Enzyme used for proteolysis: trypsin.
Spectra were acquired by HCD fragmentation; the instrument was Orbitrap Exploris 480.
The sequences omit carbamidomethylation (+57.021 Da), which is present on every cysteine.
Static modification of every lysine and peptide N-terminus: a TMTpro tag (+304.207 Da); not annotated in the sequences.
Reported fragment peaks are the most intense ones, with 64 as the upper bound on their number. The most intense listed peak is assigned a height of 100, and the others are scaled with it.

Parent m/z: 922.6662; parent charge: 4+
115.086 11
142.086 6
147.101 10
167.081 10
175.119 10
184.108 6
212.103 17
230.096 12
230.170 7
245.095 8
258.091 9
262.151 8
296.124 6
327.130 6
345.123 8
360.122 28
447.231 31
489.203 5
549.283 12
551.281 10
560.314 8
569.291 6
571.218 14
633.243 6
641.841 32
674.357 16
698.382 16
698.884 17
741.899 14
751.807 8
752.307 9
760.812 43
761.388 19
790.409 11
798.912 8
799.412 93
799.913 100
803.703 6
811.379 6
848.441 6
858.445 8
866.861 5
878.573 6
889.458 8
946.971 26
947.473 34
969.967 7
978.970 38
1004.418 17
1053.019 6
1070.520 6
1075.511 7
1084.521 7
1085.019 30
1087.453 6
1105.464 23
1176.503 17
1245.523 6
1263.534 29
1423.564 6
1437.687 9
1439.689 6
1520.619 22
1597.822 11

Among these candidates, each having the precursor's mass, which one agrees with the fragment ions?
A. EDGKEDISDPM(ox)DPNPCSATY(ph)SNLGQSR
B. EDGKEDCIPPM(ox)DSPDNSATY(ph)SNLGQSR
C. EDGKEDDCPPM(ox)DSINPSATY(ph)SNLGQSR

EDGKEDISDPM(ox)DPNPCSATY(ph)SNLGQSR, candidate A.

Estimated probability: 0.99
Annotation:
175.119,y1
262.151,y2
447.231,y4
560.314,y5
674.357,y6
761.388,y7
1004.418,y8
1105.464,y9
1176.503,y10
1263.534,y11
1423.564,y12
1520.619,y13
760.812,y13++
549.283,b2
641.841,b6++
698.382,b7++
741.899,b8++
1597.822,b9
799.412,b9++
978.970,b12++
1084.521,b14++
1087.453,y9-H2O
1245.523,y11-H2O
751.807,y13-H2O++
790.409,b9-H2O++
969.967,b12-H2O++
1075.511,b14-H2O++
184.108,PN-CO internal
212.103,PN internal
230.096,PC-CO internal
245.095,PM(ox) internal
258.091,PC internal
327.130,DPN internal
345.123,PCS internal
360.122,DPM(ox) internal
571.218,PM(ox)DPN internal
698.884,b7++ 13C
752.307,y13-H2O++ 13C
799.913,b9++ 13C